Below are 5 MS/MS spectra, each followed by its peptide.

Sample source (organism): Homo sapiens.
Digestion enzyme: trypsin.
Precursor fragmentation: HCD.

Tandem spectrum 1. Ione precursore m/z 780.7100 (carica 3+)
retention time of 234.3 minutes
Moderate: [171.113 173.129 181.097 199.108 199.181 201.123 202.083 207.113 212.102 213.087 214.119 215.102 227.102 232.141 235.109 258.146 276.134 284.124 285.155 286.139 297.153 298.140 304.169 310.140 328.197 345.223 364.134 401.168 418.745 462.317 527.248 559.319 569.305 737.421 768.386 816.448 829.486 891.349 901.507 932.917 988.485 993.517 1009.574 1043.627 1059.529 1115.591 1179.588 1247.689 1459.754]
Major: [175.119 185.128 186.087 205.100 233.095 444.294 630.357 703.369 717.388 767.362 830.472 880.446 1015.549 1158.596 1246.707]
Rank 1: TMMAC(+57.02)GGSIQTSVNALSADVLGR with an M+1 precursor
Assignment confidence: strong
Matched intensity: 58% | Bonds covered: 12 of 22 | Residues whose order the peaks leave open: T1-M2, A4-V13
Marked peaks: y1 (175.12); y2 (232.14); y3 (345.22); y4 (444.29); y5 (559.32); y6 (630.36); y7 (717.39); y8 (830.47); y9 (901.51); y10 (1015.55); y20^2+ (988.49); b2 (233.10); b3 (364.13); y3-NH3 (328.20); b9-H2O (891.35); a2 (205.10); LG internal (171.11); SI-CO internal (173.13); AL internal (185.13); NA internal (186.09); SI internal (201.12); GGS internal (202.08); VN internal (214.12); DV internal (215.10); GSI internal (258.15); VNA internal (285.16); ADV internal (286.14)

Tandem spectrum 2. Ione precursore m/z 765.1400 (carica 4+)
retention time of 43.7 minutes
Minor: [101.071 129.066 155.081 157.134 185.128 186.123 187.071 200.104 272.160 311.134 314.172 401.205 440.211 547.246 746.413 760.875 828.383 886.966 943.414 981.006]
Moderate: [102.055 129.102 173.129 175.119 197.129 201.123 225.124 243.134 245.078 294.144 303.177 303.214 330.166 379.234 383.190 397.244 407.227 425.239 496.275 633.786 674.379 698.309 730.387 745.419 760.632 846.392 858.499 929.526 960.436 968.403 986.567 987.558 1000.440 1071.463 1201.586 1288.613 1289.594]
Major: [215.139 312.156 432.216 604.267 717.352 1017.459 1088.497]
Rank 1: QAQQERDELADEIANSSGKGALALEEKR with an M+1 precursor
Assignment confidence: strong
Matched intensity: 16% | Bonds covered: 11 of 27 | Residues whose order the peaks leave open: Q1-A2, Q3-D11, E12-A14, N15-S17, G18-K19, L24-E26
Marked peaks: y1 (175.12); y2 (303.21); y5 (674.38); y6 (745.42); y7 (858.50); y8 (929.53); y9 (986.57); y14^2+ (730.39); y17^2+ (886.97); b2 (200.10); b17^2+ (943.41); b3-NH3 (311.13); b8-NH3 (968.40); b11-H2O^2+ (633.79); b12-H2O^2+ (698.31); a1 (101.07); precursor-NH3^4+ (760.63); imm(E) (102.06)

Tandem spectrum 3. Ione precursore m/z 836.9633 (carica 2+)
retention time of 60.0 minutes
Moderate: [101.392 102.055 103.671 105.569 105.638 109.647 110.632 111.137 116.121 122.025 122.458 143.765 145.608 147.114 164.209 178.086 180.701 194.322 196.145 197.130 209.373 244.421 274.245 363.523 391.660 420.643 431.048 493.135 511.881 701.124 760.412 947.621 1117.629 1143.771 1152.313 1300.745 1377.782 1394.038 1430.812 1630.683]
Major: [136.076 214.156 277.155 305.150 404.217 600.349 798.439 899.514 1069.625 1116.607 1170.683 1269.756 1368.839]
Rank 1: (+42.01)-YVVVTGITPTPLGEGK
Assignment confidence: strong
Error: +2.2 ppm | Matched intensity: 33% | Bonds covered: 4 of 15 | Residues whose order the peaks leave open: Y1-V2, V4-T8, P9-G15
Marked peaks: y1 (147.11); y8 (798.44); b2 (305.15); b3 (404.22); a1 (178.09); a2 (277.16); imm(E) (102.06); imm(Y) (136.08)

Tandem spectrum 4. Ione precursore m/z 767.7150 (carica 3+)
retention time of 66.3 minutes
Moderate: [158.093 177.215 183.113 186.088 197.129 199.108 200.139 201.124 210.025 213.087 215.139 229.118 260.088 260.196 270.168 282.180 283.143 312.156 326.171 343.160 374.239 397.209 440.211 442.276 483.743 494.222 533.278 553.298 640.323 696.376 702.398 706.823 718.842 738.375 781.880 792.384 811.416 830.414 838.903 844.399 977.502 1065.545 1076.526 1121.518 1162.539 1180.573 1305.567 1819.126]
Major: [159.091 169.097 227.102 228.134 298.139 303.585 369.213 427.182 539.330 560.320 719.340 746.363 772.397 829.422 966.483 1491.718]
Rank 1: APEVNLNAPDVDVHGPDWNLK with an M+1 precursor
Assignment confidence: strong
Matched intensity: 73% | Bonds covered: 15 of 20 | Residues whose order the peaks leave open: A1-P2, N5-L6, P9-D10, P16-D17, L20-K21
Marked peaks: y2 (260.20); y3 (374.24); y4 (560.32); y6 (772.40); y7 (829.42); y8 (966.48); y8^2+ (483.74); y9 (1065.55); y9^2+ (533.28); y10 (1180.57); y11^2+ (640.32); y13 (1491.72); y13^2+ (746.36); y14^2+ (781.88); y15^2+ (838.90); b2 (169.10); b3 (298.14); b4 (397.21); b7 (738.38); y7-H2O (811.42); b5-NH3 (494.22); b8-NH3 (792.38); a4 (369.21); NA-CO internal (158.09); NA internal (186.09); PE-CO internal (199.11); NL-CO internal (200.14); EV-CO internal (201.12); PD internal (213.09); PE internal (227.10); NL internal (228.13); EV internal (229.12); PDV internal (312.16); PEV internal (326.17); EVN internal (343.16); PDVD internal (427.18); PEVN internal (440.21); PEVNL internal (553.30); imm(W) (159.09)

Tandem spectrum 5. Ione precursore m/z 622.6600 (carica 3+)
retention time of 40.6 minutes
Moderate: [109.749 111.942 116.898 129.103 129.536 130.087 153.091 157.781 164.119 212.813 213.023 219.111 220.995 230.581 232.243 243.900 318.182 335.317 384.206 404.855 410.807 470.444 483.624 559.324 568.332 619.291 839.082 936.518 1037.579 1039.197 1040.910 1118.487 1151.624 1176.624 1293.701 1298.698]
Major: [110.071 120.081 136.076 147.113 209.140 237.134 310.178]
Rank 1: HVFAIFNTEQRNVYK
Assignment confidence: strong
Error: -0.1 ppm | Matched intensity: 62% | Bonds covered: 5 of 14 | Residues whose order the peaks leave open: H1-V2, A4-I5, F6-V13
Marked peaks: y1 (147.11); y2 (310.18); b2 (237.13); b3 (384.21); b5 (568.33); y1-H2O (129.10); y1-NH3 (130.09); a2 (209.14); VFA internal (318.18); imm(H) (110.07); imm(F) (120.08); imm(Y) (136.08)